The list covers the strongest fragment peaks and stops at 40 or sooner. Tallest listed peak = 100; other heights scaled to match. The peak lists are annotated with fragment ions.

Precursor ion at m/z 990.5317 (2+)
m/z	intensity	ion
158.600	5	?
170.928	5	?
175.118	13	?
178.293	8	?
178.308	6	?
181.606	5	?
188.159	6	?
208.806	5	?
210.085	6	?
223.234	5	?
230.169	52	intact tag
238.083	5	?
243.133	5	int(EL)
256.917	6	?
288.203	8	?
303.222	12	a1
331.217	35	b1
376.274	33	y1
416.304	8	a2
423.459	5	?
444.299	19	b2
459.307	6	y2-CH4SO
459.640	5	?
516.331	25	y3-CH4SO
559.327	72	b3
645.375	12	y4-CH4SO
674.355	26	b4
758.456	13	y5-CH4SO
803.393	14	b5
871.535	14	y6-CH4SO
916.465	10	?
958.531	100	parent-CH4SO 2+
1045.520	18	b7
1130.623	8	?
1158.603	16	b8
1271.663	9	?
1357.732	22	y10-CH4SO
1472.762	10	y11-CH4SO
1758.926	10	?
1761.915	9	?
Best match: (tmt)-TLN(deam)DELEIIEGM(ox)K(tmt), 99%
Mods: a TMT 6/10/11-plex tag on the N-terminus, deamidation on N3, oxidation on M12 and a TMT 6/10/11-plex tag on K13 | Formula: C80[13C]8H148N16[15N]2O30S | Error: -2.5 ppm | Bonds covered: 8 of 12 | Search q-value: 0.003

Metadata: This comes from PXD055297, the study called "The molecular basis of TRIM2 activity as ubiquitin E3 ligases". The study covers Homo sapiens and Mus musculus. The study identifies ubiquitination substrates of the E3 ligase TRIM2 with ubiquitin-specific proximity labelling and TMT proteomics in transfected HEK293-T cells, maps TMEM106B ubiquitination sites and interactors, and profiles the full proteome of wild type versus TRIM2/TRIM3 double knockout mouse stem cell-derived neurons. Sample conditions: method: TMT isobaric labelling, high pH reversed-phase fractionation, nanoLC-MS/MS DDA; fraction: fraction 7. The peptides come from proteins digested with trypsin. The peptide ions were fragmented by HCD.